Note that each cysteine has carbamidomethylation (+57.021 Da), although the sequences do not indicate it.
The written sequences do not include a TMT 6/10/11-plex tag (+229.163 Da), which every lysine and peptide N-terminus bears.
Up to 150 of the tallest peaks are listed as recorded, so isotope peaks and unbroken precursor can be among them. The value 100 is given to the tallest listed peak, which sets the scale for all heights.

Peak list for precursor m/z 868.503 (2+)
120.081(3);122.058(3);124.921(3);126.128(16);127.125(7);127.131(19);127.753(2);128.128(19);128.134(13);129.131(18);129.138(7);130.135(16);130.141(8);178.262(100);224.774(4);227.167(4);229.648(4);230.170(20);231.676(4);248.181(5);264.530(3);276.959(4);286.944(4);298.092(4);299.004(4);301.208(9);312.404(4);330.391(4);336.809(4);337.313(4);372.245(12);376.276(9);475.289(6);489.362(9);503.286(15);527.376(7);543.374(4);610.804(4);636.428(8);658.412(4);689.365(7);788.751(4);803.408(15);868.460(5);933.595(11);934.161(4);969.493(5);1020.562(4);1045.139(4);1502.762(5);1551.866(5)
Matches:
  AAMWNPSIFLK (prob. 0.99)
Formula: C77[13C]8H132N16[15N]2O18S
Calculated mass: 1734.9897 Da
Fragment matches: imm(F) (120.081), tag reporter (126.128), tag reporter (127.125), tag reporter (127.131), tag reporter (128.128), tag reporter (128.134), tag reporter (129.131), tag reporter (129.138), tag reporter (130.135), tag reporter (130.141), cleaved tag (230.170), b1+ (301.208), b2+ (372.245), y1+ (376.276), a3+ (475.289), y2+ (489.362), b3+ (503.286), y3+ (636.428), b4+ (689.365), b5+ (803.408), y6+ (933.595)

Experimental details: Source organism: Cricetulus griseus. Experimental condition: tmt channels: CHO-K1-IgG cells, CHL-YN-IgG cells, lung tissue (triplicates); fraction: 23. Digest: trypsin. Mass spectrometer: Orbitrap Fusion Lumos. Fragmentation method: HCD.